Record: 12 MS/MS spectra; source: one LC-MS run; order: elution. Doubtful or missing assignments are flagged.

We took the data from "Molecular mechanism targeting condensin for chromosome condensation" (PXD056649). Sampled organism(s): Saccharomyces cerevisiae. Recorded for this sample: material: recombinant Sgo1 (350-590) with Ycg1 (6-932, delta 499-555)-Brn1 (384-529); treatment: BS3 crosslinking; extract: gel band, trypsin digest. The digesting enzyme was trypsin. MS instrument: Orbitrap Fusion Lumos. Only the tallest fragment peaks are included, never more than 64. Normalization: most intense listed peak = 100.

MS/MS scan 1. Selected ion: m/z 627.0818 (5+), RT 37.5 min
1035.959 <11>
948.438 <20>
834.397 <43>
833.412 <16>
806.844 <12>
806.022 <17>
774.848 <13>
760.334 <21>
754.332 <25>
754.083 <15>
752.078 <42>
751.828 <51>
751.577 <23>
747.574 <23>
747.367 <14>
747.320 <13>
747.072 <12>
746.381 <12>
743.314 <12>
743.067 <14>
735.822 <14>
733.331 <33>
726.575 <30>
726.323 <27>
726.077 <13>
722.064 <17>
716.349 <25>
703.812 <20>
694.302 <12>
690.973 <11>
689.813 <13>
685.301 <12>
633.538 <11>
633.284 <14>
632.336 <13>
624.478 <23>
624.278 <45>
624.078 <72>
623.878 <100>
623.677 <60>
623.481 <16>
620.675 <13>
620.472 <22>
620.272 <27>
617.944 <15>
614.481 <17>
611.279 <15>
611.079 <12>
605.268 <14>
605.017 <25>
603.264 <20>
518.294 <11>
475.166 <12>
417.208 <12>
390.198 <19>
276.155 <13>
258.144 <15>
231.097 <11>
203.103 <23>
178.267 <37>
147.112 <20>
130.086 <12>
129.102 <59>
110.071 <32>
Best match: KTEDEIHEDTAHLM[Oxidation]TTSNNN[Deamidated]SNNKNEK
ID confidence: leaning, 75%
Alternatives: KTEDEIHEDTAHLM[Oxidation]TTSNNNSN[Deamidated]NKNEK [doubtful, 15%]; KTEDEIHEDTAHLM[Oxidation]TTSN[Deamidated]NNSNNKNEK [doubtful, 5%]
Localization is not certain.
Explained peaks for the first candidate: 110.071 -> Imm-H, 129.102 -> y(1)-H2O, 130.086 -> y(1)-NH3, 147.112 -> y(1), 258.144 -> y(2)-H2O, 276.155 -> y(2), 390.198 -> y(3), 417.208 -> y(7)^2, 475.166 -> TEDE internal, 518.294 -> y(4), 603.264 -> b(5), 623.481 -> precursor-H2O^5, 623.677 -> precursor-NH3^5, 623.878 -> precursor-NH3^5 iso1, 624.078 -> precursor-NH3^5 iso2, 624.278 -> precursor-NH3^5 iso3, 632.336 -> y(5), 703.812 -> b(12)^2, 716.349 -> b(6), 733.331 -> y(13)^2, 746.381 -> y(6), 760.334 -> y(20)^3, 774.848 -> y(14)-CH4SO^2, 806.022 -> y(21)^3, 806.844 -> y(14)^2, 833.412 -> y(7), 948.438 -> y(8)

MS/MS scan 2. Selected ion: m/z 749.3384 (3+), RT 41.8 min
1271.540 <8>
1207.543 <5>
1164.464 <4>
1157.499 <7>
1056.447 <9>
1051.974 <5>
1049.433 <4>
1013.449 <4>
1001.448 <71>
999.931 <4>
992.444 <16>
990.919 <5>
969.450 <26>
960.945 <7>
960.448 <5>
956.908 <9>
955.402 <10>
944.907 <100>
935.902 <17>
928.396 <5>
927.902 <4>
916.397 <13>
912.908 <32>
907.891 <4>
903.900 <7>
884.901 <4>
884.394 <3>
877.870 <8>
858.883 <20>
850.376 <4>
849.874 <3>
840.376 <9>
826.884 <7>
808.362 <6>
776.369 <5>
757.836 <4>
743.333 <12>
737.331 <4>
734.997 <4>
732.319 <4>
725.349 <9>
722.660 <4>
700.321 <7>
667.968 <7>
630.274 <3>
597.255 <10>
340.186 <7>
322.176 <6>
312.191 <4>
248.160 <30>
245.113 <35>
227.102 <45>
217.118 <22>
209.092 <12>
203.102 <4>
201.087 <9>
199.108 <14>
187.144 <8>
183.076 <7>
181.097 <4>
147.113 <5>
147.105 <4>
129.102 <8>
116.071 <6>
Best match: [Acetyl]-TTIGDTTDKNTTDDKSM[Oxidation]DTK
ID confidence: fairly confident, 85%
Alternatives: n/a
Explained peaks: 116.071 -> a(1), 129.102 -> y(1)-H2O, 147.113 -> y(1), 203.102 -> TT internal, 217.118 -> a(2), 227.102 -> b(2)-H2O, 245.113 -> b(2), 248.160 -> y(2), 340.186 -> b(3)-H2O, 597.255 -> y(5), 630.274 -> y(17)^3, 667.968 -> y(18)^3, 700.321 -> y(12)^2, 725.349 -> y(6), 743.333 -> precursor-H2O^3, 757.836 -> y(13)^2, 808.362 -> y(14)^2, 826.884 -> y(15)-CH4SO^2, 840.376 -> y(7), 849.874 -> y(15)-H2O^2, 850.376 -> y(15)-NH3^2, 858.883 -> y(15)^2, 884.394 -> y(16)-CH4SO^2, 884.901 -> y(16)-CH4SO^2 iso1, 907.891 -> y(16)-NH3^2, 912.908 -> y(17)-CH4SO^2, 916.397 -> y(16)^2, 935.902 -> y(17)-H2O^2, 944.907 -> y(17)^2, 955.402 -> y(8), 969.450 -> y(18)-CH4SO^2, 990.919 -> b(18)-H2O^2, 992.444 -> y(18)-H2O^2, 999.931 -> b(18)^2, 1001.448 -> y(18)^2, 1051.974 -> y(19)^2, 1056.447 -> y(9), 1157.499 -> y(10), 1207.543 -> y(11)-CH4SO, 1271.540 -> y(11)

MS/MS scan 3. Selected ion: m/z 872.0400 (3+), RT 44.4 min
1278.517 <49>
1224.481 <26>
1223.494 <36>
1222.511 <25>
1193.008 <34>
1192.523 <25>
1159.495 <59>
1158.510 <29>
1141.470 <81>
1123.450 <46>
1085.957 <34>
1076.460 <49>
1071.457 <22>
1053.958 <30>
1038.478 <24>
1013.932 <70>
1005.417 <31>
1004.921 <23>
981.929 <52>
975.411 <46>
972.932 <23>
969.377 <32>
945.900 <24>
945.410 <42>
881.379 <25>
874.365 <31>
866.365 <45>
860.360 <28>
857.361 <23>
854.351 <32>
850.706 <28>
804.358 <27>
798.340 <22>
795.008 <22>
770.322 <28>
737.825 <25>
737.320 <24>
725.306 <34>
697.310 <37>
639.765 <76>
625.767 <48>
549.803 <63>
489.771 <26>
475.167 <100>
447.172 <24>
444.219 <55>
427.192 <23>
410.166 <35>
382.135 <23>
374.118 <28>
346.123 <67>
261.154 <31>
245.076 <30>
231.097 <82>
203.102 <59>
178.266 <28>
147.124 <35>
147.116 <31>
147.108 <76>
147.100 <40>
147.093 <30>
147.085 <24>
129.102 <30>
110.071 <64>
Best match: TEDEIHEDTAHLM[Oxidation]TTSNNNSN[Ammonia-loss]NK
ID confidence: doubtful, 20%
Alternatives: TEDEIHEDTAHLM[Oxidation]TTSNNN[Ammonia-loss]SNNK [doubtful, 15%]; TEDEIHEDTAHLM[Oxidation]TTSN[Ammonia-loss]NNSNNK [doubtful, 15%]; TEDEIHEDTAHLM[Oxidation]TTSNN[Ammonia-loss]NSNNK [doubtful, 15%]
Localization is not certain.
Explained peaks for the first candidate: 110.071 -> Imm-H, 129.102 -> y(1)-H2O, 203.102 -> a(2), 231.097 -> b(2), 245.076 -> ED internal, 261.154 -> y(2), 346.123 -> b(3), 374.118 -> EDE internal, 382.135 -> HED internal, 427.192 -> y(4)-H2O, 447.172 -> a(4), 475.167 -> b(4), 639.765 -> b(11)^2, 697.310 -> a(6), 725.306 -> b(6), 737.320 -> y(13)^2, 737.825 -> y(13)^2 iso1, 850.706 -> precursor-CH4SO^3, 854.351 -> b(7), 866.365 -> precursor-NH3^3, 874.365 -> y(8), 945.410 -> y(17)^2, 969.377 -> b(8), 975.411 -> y(9), 981.929 -> y(18)-CH4SO^2, 1004.921 -> y(18)-H2O^2, 1005.417 -> y(18)-NH3^2, 1013.932 -> y(18)^2, 1076.460 -> y(10), 1123.450 -> b(10)-H2O, 1141.470 -> b(10), 1159.495 -> y(11)-CH4SO, 1223.494 -> y(11), 1278.517 -> b(11)

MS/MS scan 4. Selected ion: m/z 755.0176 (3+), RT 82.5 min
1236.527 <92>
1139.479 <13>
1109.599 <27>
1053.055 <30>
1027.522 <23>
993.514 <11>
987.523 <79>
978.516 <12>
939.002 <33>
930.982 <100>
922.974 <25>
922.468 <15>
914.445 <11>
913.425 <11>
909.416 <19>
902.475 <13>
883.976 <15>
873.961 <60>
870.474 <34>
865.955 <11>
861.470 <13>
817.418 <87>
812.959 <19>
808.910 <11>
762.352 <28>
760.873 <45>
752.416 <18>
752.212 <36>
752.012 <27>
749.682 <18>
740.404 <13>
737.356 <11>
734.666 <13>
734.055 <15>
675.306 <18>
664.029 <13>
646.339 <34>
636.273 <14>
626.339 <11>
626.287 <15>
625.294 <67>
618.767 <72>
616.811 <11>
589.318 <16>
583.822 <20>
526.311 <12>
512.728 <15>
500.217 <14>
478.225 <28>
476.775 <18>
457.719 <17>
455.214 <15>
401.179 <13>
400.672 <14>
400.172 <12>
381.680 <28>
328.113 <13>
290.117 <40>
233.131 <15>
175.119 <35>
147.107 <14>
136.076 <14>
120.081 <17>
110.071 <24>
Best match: [Acetyl]-KNDTHYLLPDDFHFSTDR
ID confidence: leaning, 75%
Alternatives: n/a
Explained peaks: 110.071 -> Imm-H, 120.081 -> Imm-F, 136.076 -> Imm-Y, 175.119 -> y(1), 328.113 -> PDD internal, 381.680 -> y(6)^2, 401.179 -> b(6)^2, 455.214 -> y(7)^2, 457.719 -> b(7)^2, 478.225 -> y(4), 512.728 -> y(8)^2, 618.767 -> y(10)^2, 625.294 -> y(5), 675.306 -> y(11)^2, 762.352 -> y(6), 909.416 -> y(7), 1027.522 -> b(8), 1139.479 -> y(9), 1236.527 -> y(10)

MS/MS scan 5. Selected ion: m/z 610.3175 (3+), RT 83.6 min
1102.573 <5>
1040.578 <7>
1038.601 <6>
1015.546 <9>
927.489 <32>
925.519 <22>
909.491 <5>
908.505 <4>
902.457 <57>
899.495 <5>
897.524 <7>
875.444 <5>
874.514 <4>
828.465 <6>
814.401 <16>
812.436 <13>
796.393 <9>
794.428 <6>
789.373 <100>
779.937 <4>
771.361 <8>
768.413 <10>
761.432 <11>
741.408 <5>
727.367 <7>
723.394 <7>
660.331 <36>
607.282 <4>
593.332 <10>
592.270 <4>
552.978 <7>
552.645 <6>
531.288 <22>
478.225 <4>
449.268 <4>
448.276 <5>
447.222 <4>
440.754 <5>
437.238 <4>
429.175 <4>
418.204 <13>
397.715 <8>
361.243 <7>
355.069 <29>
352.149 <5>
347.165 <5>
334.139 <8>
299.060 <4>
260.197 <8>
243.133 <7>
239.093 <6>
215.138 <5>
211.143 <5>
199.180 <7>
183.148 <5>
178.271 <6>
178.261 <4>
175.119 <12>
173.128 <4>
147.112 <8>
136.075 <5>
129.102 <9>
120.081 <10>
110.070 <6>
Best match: LRN[Deamidated]NLN[Deamidated]SLIEEINER
ID confidence: doubtful, 35%
Alternatives: LRN[Deamidated]N[Deamidated]LNSLIEEINER [doubtful, 35%]; LRNN[Deamidated]LN[Deamidated]SLIEEINER [doubtful, 30%]
Localization is not certain.
Explained peaks for the first candidate: 175.119 -> y(1), 215.138 -> IE-CO internal, 243.133 -> IE internal, 418.204 -> y(3), 531.288 -> y(4), 660.331 -> y(5), 727.367 -> b(6), 771.361 -> y(6)-H2O, 789.373 -> y(6), 796.393 -> b(7)-H2O, 814.401 -> b(7), 899.495 -> a(8), 902.457 -> y(7), 927.489 -> b(8), 1015.546 -> y(8), 1040.578 -> b(9), 1102.573 -> y(9)

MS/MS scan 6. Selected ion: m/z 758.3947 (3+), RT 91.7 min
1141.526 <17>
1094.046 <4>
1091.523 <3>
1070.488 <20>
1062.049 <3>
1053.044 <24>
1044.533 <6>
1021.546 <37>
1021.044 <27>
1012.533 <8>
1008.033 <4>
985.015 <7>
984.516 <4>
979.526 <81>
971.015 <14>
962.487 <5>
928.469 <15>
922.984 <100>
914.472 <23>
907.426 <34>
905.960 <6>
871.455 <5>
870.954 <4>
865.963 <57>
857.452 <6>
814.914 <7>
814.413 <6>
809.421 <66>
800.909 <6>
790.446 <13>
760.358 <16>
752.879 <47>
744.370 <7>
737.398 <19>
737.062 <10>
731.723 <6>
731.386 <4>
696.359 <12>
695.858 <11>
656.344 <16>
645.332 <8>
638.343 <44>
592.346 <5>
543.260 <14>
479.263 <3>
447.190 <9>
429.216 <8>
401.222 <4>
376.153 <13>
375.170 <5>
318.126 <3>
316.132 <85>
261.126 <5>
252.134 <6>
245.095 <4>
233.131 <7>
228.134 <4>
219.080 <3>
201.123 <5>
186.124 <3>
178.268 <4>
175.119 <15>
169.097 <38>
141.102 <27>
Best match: [Delta:H(2)C(2)]-AAM[Oxidation]LNLINDNNTRPYILER
ID confidence: fairly confident, 85%
Alternatives: n/a
Explained peaks: 141.102 -> a(2), 169.097 -> b(2), 175.119 -> y(1), 219.080 -> AM[Oxidation] internal, 228.134 -> LN internal, 233.131 -> M[Oxidation]L-CO internal, 252.134 -> b(3)-CH4SO, 261.126 -> M[Oxidation]L internal, 316.132 -> b(3), 375.170 -> M[Oxidation]LN internal, 401.222 -> a(4), 429.216 -> b(4), 479.263 -> b(5)-CH4SO, 543.260 -> b(5), 592.346 -> b(6)-CH4SO, 638.343 -> y(10)^2, 656.344 -> b(6), 695.858 -> y(11)^2, 696.359 -> y(11)^2 iso1, 737.062 -> precursor-CH4SO^3, 737.398 -> precursor-CH4SO^3 iso1, 744.370 -> y(12)-NH3^2, 752.879 -> y(12)^2, 790.446 -> y(6), 800.909 -> y(13)-NH3^2, 809.421 -> y(13)^2, 857.452 -> y(14)-NH3^2, 865.963 -> y(14)^2, 914.472 -> y(15)-NH3^2, 922.984 -> y(15)^2, 971.015 -> y(16)-NH3^2, 979.526 -> y(16)^2, 1021.044 -> y(17)-CH4SO^2, 1021.546 -> y(17)-CH4SO^2 iso1, 1044.533 -> y(17)-NH3^2, 1053.044 -> y(17)^2

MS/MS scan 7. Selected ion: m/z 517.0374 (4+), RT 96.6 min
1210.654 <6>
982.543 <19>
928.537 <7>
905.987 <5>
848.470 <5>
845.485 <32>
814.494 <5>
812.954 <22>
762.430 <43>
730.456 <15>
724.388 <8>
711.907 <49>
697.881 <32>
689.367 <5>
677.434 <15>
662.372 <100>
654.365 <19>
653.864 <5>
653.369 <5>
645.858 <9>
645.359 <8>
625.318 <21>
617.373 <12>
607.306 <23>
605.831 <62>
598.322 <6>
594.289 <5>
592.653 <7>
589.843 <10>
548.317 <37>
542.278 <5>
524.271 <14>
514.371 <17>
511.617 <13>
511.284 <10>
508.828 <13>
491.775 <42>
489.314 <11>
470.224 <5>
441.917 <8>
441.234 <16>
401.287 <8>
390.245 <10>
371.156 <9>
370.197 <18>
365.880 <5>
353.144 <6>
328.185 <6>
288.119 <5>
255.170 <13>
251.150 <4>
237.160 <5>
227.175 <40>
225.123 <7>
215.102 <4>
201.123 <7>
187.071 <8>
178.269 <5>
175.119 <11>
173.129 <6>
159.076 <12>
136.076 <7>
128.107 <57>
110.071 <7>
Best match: [Acetyl]-LVDATTVIDIHDLQVSKR
ID confidence: tentative, 60%
Alternatives: n/a
Explained peaks: 110.071 -> Imm-H, 128.107 -> a(1), 159.076 -> DA-CO internal, 173.129 -> TV-CO internal, 175.119 -> y(1), 187.071 -> DA internal, 201.123 -> TV internal, 215.102 -> VD internal, 227.175 -> a(2), 237.160 -> b(2)-H2O, 251.150 -> IH internal, 255.170 -> b(2), 288.119 -> DAT internal, 328.185 -> y(8)^3, 365.880 -> y(9)^3, 370.197 -> b(3), 390.245 -> y(3), 441.234 -> b(4), 441.917 -> y(11)^3, 489.314 -> y(4), 491.775 -> y(8)^2, 524.271 -> b(5)-H2O, 542.278 -> b(5), 548.317 -> y(9)^2, 605.831 -> y(10)^2, 617.373 -> y(5), 625.318 -> b(6)-H2O, 653.369 -> y(11)-H2O^2, 653.864 -> y(11)-NH3^2, 662.372 -> y(11)^2, 711.907 -> y(12)^2, 724.388 -> b(7)-H2O, 730.456 -> y(6), 762.430 -> y(13)^2, 812.954 -> y(14)^2, 845.485 -> y(7), 848.470 -> y(15)^2, 905.987 -> y(16)^2, 982.543 -> y(8), 1210.654 -> y(10)

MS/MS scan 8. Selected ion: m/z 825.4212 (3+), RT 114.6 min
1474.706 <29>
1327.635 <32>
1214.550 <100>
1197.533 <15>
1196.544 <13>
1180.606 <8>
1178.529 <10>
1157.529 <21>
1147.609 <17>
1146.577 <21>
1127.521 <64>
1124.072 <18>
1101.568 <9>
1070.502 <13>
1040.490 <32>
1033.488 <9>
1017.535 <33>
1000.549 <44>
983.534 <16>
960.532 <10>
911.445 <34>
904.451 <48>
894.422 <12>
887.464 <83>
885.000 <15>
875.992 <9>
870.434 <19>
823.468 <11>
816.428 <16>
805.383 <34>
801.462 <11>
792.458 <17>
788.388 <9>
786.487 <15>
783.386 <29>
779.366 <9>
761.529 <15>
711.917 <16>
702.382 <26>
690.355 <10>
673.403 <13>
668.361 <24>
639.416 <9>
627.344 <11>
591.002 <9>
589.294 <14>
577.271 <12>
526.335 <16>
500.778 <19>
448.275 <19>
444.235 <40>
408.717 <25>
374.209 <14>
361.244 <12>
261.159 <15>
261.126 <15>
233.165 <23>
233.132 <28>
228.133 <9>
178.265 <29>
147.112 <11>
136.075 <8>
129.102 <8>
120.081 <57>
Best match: M[Oxidation]IITNINAIFLSSEQD[Carbamidomethyl]YSTLK
ID confidence: tentative, 40%
Alternatives: n/a
Explained peaks: 120.081 -> Imm-F, 129.102 -> y(1)-H2O, 136.075 -> Imm-Y, 147.112 -> y(1), 228.133 -> NI internal, 233.132 -> a(2), 233.165 -> IF-CO internal, 261.126 -> b(2), 261.159 -> IF internal, 361.244 -> y(3), 374.209 -> b(3), 448.275 -> y(4), 589.294 -> b(5), 702.382 -> b(6), 783.386 -> y(6), 816.428 -> b(7), 823.468 -> b(8)-CH4SO, 870.434 -> b(8)-NH3, 887.464 -> b(8), 894.422 -> y(7)-NH3, 911.445 -> y(7), 1000.549 -> b(9), 1040.490 -> y(8), 1127.521 -> y(9), 1147.609 -> b(10), 1196.544 -> y(10)-H2O, 1197.533 -> y(10)-NH3, 1214.550 -> y(10), 1327.635 -> y(11), 1474.706 -> y(12)

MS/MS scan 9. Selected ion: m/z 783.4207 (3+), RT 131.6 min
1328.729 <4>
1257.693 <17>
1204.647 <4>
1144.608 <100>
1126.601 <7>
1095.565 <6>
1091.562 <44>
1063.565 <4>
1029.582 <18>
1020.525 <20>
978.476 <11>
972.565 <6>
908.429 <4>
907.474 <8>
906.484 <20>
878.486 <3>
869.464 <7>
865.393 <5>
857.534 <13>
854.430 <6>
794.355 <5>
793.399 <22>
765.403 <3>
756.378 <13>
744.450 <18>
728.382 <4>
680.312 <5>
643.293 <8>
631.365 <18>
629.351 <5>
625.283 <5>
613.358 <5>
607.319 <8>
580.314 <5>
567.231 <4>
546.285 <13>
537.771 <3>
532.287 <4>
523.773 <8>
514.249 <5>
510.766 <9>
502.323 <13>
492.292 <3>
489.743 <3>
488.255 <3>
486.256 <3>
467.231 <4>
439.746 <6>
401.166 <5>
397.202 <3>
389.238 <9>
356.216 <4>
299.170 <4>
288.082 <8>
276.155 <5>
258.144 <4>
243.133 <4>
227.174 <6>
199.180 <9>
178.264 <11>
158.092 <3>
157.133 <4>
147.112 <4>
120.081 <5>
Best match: LIAH[Carbamidomethyl]DWLNALDGDLIELLEK
ID confidence: leaning, 70%
Alternatives: n/a
Explained peaks: 147.112 -> y(1), 199.180 -> a(2), 227.174 -> b(2), 243.133 -> IE internal, 258.144 -> y(2)-H2O, 276.155 -> y(2), 288.082 -> DGD internal, 299.170 -> LNA internal, 356.216 -> LIE internal, 389.238 -> y(3), 397.202 -> b(6)^2, 401.166 -> LDGD internal, 492.292 -> b(4), 502.323 -> y(4), 510.766 -> b(8)^2, 537.771 -> b(9)-NH3^2, 546.285 -> b(9)^2, 567.231 -> AH[Carbamidomethyl]DW internal, 607.319 -> b(5), 613.358 -> y(5)-H2O, 629.351 -> y(11)^2, 631.365 -> y(5), 744.450 -> y(6), 765.403 -> a(6), 793.399 -> b(6), 857.534 -> y(7), 878.486 -> a(7), 906.484 -> b(7), 972.565 -> y(8), 1020.525 -> b(8), 1029.582 -> y(9), 1063.565 -> a(9), 1091.562 -> b(9), 1126.601 -> y(10)-H2O, 1144.608 -> y(10), 1204.647 -> b(10), 1257.693 -> y(11), 1328.729 -> y(12)

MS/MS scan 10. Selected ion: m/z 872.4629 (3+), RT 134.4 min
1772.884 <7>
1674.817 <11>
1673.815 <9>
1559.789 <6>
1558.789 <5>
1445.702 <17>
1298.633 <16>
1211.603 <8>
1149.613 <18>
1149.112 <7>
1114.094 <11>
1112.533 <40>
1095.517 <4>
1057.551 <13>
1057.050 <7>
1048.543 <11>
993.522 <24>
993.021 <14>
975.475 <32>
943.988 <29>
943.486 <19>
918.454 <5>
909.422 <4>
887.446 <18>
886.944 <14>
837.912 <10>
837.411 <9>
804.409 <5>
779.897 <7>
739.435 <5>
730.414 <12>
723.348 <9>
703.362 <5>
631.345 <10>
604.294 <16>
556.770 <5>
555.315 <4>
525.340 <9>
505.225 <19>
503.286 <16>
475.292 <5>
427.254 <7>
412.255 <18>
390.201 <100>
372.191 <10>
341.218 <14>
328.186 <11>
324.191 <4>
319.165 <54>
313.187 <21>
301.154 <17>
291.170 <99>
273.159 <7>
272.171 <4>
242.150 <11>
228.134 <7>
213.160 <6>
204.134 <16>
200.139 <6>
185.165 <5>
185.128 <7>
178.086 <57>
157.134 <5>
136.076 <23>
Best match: [Acetyl]-YIALQVIVDIFSVHGNTVVDGEGK
ID confidence: leaning, 75%
Alternatives: n/a
Explained peaks: 136.076 -> Imm-Y, 157.134 -> IA-CO internal, 178.086 -> a(1), 185.128 -> IA internal, 185.165 -> VI-CO internal, 200.139 -> QV-CO internal, 204.134 -> y(2), 213.160 -> VI internal, 228.134 -> QV internal, 242.150 -> LQ internal, 291.170 -> a(2), 301.154 -> b(2)-H2O, 313.187 -> ALQ internal, 319.165 -> b(2), 328.186 -> IVD internal, 341.218 -> LQV internal, 372.191 -> b(3)-H2O, 390.201 -> b(3), 412.255 -> ALQV internal, 427.254 -> VIVD internal, 475.292 -> a(4), 503.286 -> b(4), 505.225 -> y(5), 556.770 -> y(11)^2, 604.294 -> y(6), 631.345 -> b(5), 703.362 -> y(7), 723.348 -> y(14)^2, 730.414 -> b(6), 779.897 -> y(15)^2, 804.409 -> y(8), 837.411 -> y(16)^2, 837.912 -> y(16)^2 iso1, 886.944 -> y(17)^2, 887.446 -> y(17)^2 iso1, 918.454 -> y(9), 943.486 -> y(18)^2, 943.988 -> y(18)^2 iso1, 975.475 -> y(10), 993.021 -> y(19)^2, 993.522 -> y(19)^2 iso1, 1048.543 -> y(20)-NH3^2, 1057.050 -> y(20)^2, 1057.551 -> y(20)^2 iso1, 1112.533 -> y(11), 1149.112 -> y(22)^2, 1149.613 -> y(22)^2 iso1, 1211.603 -> y(12), 1298.633 -> y(13), 1445.702 -> y(14), 1558.789 -> y(15), 1559.789 -> y(15) iso1, 1673.815 -> y(16), 1674.817 -> y(16) iso1, 1772.884 -> y(17)

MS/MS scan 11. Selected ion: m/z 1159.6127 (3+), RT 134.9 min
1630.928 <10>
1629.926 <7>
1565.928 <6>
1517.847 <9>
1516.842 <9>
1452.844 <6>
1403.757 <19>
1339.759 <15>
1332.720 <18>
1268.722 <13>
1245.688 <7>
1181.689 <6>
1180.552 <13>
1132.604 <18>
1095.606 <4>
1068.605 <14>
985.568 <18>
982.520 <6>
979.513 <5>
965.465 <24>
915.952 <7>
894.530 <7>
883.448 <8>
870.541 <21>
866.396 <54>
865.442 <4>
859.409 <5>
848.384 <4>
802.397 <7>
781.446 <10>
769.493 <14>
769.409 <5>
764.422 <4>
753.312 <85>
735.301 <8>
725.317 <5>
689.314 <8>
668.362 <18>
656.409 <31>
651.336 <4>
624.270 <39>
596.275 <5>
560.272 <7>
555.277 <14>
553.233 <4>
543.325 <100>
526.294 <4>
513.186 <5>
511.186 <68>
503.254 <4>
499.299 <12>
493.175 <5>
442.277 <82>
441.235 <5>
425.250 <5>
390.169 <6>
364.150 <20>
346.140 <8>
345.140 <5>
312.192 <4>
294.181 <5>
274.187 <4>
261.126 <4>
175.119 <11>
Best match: [Acetyl]-SSYMLELVNTPLTENILIASLM[Oxidation]DTLITPAVR
ID confidence: fairly confident, 90%
Alternatives: n/a
Explained peaks: 175.119 -> y(1), 261.126 -> LM[Oxidation] internal, 274.187 -> y(2), 294.181 -> TPL-H2O internal, 312.192 -> TPL internal, 345.140 -> TEN internal, 425.250 -> y(4)-NH3, 441.235 -> PLTE internal, 442.277 -> y(4), 493.175 -> b(4)-H2O, 511.186 -> b(4), 526.294 -> y(5)-NH3, 543.325 -> y(5), 555.277 -> PLTEN internal, 596.275 -> a(5), 624.270 -> b(5), 656.409 -> y(6), 668.362 -> PLTENI internal, 725.317 -> a(6), 735.301 -> b(6)-H2O, 753.312 -> b(6), 769.493 -> y(7), 848.384 -> b(7)-H2O, 866.396 -> b(7), 870.541 -> y(8), 965.465 -> b(8), 985.568 -> y(9), 1068.605 -> y(10)-CH4SO, 1132.604 -> y(10), 1180.552 -> b(10), 1181.689 -> y(11)-CH4SO, 1245.688 -> y(11), 1268.722 -> y(12)-CH4SO, 1332.720 -> y(12), 1339.759 -> y(13)-CH4SO, 1403.757 -> y(13), 1452.844 -> y(14)-CH4SO, 1516.842 -> y(14), 1517.847 -> y(14) iso1, 1565.928 -> y(15)-CH4SO, 1629.926 -> y(15), 1630.928 -> y(15) iso1

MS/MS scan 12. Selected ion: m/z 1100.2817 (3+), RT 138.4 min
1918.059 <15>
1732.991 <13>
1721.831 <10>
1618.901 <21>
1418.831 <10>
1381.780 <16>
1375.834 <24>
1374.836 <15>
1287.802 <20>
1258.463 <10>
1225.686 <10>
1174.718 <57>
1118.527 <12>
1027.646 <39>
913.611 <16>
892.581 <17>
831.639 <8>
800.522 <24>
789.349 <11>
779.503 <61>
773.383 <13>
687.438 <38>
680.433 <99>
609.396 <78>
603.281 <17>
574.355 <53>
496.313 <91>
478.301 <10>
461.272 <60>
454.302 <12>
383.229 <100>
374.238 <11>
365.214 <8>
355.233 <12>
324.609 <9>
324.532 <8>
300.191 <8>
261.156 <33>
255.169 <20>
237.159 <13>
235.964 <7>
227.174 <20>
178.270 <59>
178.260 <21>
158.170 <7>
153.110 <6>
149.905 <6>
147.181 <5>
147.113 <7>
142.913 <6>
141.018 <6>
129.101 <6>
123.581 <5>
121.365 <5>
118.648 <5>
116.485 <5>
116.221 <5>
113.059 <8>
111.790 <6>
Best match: [Acetyl]-VLQLLAVIM[Oxidation]DNIGEIDESLFNLLILSLNK
ID confidence: fairly confident, 85%
Alternatives: n/a
Explained peaks: 129.101 -> y(1)-H2O, 147.113 -> y(1), 227.174 -> a(2), 237.159 -> b(2)-H2O, 255.169 -> b(2), 261.156 -> y(2), 355.233 -> a(3), 365.214 -> b(3)-H2O, 374.238 -> y(3), 383.229 -> b(3), 454.302 -> NLLI internal, 461.272 -> y(4), 478.301 -> b(4)-H2O, 496.313 -> b(4), 574.355 -> y(5), 609.396 -> b(5), 680.433 -> b(6), 687.438 -> y(6), 779.503 -> b(7), 800.522 -> y(7), 892.581 -> b(8), 913.611 -> y(8), 1027.646 -> y(9), 1174.718 -> y(10), 1287.802 -> y(11), 1374.836 -> y(12), 1375.834 -> y(12) iso1, 1381.780 -> b(12), 1618.901 -> y(14), 1918.059 -> y(17)